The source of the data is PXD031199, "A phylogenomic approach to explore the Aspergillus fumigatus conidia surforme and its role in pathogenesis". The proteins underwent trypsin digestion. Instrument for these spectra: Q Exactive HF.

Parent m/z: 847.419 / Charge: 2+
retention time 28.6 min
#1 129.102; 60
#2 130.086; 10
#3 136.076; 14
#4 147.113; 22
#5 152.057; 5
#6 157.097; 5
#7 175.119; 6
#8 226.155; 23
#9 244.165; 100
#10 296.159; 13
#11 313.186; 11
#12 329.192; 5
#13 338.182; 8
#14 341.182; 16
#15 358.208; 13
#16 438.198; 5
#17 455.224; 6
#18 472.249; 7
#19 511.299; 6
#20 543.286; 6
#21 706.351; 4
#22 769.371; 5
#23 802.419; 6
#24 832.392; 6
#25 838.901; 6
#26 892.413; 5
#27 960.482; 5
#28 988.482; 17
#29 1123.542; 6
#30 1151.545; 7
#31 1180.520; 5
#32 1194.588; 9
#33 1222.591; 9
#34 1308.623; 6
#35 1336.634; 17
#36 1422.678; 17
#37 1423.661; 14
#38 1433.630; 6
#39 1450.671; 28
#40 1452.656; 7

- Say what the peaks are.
  147.113: y1 +K, 244.165: y2 +P, 358.208: y3 +N, 472.249: y4 +N, 543.286: y5 +A, 706.351: y6 +Y, 892.413: y8 +GE, 769.371: y13^2, 157.097: b2 +GV, 511.299: b5 +PTR, 802.419: b7 +YQ, 988.482: b9 +GE, 1151.545: b10 +Y, 1222.591: b11 +A, 1336.634: b12 +N, 1450.671: b13 +N, 130.086: y1-17, 341.182: y3-17, 455.224: y4-17, 438.198: y8-17^2, 1422.678: y12-18, 1423.661: y12-17, 1433.630: b13-17, 129.102: a2, 226.155: a3, 960.482: a9, 1194.588: a11, 1308.623: a12, 838.901: precursor-17^2, 136.076: Imm-Y

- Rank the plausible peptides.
  GVPTRYQGEYANNPK (prob. 0.99)

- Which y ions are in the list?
  y1, y2, y3, y4, y5, y6, y8 and y13.

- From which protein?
  Probable glucan 1,3-beta-glucosidase A (exgA, A1D4Q5, Neosartorya fischeri), residues 324 to 338 (other genes whose proteins hold it: 1).

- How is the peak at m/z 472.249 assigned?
  You are looking at y4 at m/z 472.249, which corresponds to the last 4 residues (NNPK), charge 1+.

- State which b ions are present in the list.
  b2, b5, b7, b9, b10, b11, b12 and b13.